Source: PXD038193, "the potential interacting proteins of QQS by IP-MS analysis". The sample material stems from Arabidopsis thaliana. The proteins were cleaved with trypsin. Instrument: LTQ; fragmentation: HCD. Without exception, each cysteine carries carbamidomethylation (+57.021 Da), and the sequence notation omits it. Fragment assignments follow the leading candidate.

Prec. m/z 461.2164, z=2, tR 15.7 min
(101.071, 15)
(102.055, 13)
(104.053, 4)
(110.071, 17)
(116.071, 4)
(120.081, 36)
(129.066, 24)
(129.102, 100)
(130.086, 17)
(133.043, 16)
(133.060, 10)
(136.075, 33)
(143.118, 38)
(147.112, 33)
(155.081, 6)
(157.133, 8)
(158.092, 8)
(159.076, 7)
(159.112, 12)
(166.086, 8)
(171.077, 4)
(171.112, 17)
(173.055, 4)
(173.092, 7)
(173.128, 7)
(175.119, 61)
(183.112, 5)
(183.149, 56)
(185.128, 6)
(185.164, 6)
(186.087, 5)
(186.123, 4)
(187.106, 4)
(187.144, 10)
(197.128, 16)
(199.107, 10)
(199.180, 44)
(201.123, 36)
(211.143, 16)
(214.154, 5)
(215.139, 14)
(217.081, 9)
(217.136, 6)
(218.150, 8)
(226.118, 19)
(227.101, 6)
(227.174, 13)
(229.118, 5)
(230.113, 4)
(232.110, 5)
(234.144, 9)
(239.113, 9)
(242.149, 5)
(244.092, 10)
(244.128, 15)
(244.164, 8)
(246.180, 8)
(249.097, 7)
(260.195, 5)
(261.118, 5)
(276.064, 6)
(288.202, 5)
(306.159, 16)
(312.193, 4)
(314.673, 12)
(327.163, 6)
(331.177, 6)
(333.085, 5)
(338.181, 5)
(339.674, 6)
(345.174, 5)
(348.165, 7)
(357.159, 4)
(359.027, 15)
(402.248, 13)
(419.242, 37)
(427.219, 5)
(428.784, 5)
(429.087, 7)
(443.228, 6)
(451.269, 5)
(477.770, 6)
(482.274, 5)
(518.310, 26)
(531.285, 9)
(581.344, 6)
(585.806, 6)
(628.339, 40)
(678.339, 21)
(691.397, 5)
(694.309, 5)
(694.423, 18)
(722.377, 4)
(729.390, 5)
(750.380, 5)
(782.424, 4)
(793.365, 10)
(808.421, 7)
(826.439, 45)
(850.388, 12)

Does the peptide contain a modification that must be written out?
No, there is none to report.

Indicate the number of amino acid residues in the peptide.
Residue count: 8.

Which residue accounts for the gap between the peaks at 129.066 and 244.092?
Gap 115.026: aspartate (D), residue mass 115.027.

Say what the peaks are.
175.119,y1 +R
306.159,y2 +M
419.242,y3 +L
518.310,y4 +V
678.339,y5 +C
339.674,y5++
793.365,y6 +D
850.388,y7 +G
129.066,b2 +AG
244.092,b3 +D
158.092,y1-NH3
101.071,a2
104.053,imm(M)
133.043,imm(C(cam))

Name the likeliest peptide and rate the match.
AGDCVLMR
Probability: 99%

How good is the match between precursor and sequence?
The computed m/z is 461.2177; the error is therefore -2.8 ppm.